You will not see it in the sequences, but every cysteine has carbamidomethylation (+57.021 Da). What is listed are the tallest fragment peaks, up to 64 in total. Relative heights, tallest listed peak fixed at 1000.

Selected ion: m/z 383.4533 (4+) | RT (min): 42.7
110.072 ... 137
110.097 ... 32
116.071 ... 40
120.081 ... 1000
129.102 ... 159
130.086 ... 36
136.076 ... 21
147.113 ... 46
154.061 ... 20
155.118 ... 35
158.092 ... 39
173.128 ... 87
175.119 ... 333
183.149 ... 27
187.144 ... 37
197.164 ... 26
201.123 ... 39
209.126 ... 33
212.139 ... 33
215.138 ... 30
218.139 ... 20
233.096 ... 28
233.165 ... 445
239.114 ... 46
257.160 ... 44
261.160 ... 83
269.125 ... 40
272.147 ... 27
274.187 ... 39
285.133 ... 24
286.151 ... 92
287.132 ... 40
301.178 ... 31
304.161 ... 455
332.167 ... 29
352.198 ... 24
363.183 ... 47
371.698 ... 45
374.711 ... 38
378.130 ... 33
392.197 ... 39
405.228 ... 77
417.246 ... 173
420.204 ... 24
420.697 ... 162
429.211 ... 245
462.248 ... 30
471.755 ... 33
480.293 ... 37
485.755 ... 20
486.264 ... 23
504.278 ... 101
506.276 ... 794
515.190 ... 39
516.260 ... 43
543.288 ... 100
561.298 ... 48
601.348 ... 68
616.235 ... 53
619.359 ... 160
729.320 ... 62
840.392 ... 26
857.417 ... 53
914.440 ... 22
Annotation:
ion	m/z
y1	175.12
y2	304.16
y3	417.25
y3++	209.13
y4	504.28
y5	561.30
b4	480.29
b6++	371.70
b7	857.42
b7++	429.21
b8++	485.76
y1-NH3	158.09
y2-H2O	286.15
y2-NH3	287.13
y4-H2O	486.26
y5-H2O	543.29
y5-H2O++	272.15
b6-NH3++	363.18
b7-NH3	840.39
b7-H2O++	420.20
b7-NH3++	420.70
int. SL-CO	173.13
int. LT-CO	187.14
int. SL	201.12
int. LT	215.14
int. TH	239.11
int. HF	285.13
int. LTH	352.20
int. FDD	378.13
int. HFDD	515.19
immonium H	110.07
immonium F	120.08
Best candidate: KLTHFDDLGSLER
How sure: high
PTMs: none; Theoretical neutral mass: 1529.7838 Da; Precursor mass error: +0.2 ppm; Backbone bonds with an ion: 8 of 12; From protein: Kinase, pfkB family (MXAN_3720, Q1D617); Location: 296-308; Protein's organism: Myxococcus xanthus; Neutral mass: 1529.784 Da

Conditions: Taxonomy: Myxococcus xanthus DK 1622. Experimental condition: strain: DK1622 derivative. The digest was prepared with trypsin. Instrument: Q Exactive.